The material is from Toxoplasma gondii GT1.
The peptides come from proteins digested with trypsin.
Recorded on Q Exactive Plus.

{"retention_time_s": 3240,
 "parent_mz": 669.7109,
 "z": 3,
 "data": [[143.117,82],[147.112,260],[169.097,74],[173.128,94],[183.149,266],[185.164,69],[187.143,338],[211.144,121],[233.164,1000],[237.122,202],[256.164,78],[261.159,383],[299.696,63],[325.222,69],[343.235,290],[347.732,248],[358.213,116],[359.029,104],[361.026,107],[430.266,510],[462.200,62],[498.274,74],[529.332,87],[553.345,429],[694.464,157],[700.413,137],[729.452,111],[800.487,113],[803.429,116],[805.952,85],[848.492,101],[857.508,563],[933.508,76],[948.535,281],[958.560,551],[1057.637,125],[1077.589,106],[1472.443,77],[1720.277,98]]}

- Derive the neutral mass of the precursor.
  2006.111 Da. Working: subtract the proton mass 1.00728 from the m/z, then multiply by 3.

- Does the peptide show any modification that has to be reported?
  No modification to report.

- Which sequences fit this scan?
  1. FISSSAPLFVTGASLVSPVK (very strong, 99%)

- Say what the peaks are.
  147.112 y(1)
343.235 y(3)
430.266 y(4)
529.332 y(5)
729.452 y(7)
800.487 y(8)
857.508 y(9)
958.560 y(10)
1057.637 y(11)
261.159 b(2)
803.429 b(8)
325.222 y(3)-H2O
256.164 y(5)-H2O++
233.164 a(2)
169.097 internal AP
183.149 internal PL-CO
211.144 internal PL
358.213 internal PLF

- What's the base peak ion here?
  Assignment for m/z 233.164: a(2), i.e. the first 2 residues (FI), charge 1+, minus CO.